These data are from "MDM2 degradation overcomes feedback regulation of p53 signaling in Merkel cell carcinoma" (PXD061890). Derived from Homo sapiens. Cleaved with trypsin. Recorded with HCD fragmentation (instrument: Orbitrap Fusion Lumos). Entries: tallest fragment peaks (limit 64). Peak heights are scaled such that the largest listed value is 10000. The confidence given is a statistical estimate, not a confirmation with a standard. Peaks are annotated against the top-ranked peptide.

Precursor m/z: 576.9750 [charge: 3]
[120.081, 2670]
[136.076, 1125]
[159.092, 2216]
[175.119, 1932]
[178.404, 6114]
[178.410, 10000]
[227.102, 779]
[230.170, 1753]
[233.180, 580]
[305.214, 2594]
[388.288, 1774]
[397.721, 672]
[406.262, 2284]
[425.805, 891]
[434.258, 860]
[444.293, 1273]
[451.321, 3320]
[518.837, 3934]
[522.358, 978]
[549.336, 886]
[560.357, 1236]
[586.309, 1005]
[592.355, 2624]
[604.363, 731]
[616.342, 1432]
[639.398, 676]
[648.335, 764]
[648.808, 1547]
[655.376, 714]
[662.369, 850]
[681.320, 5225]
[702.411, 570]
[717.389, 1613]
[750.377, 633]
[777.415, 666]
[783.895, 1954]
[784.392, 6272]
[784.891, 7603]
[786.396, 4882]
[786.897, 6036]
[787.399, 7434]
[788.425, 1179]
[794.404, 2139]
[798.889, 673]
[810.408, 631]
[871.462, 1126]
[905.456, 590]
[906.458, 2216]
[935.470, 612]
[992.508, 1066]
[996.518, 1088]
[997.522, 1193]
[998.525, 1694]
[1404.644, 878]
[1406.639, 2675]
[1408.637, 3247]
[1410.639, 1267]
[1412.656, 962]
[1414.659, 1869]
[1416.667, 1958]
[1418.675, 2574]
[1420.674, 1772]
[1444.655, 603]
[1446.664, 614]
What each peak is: none
Best hit: no reliable match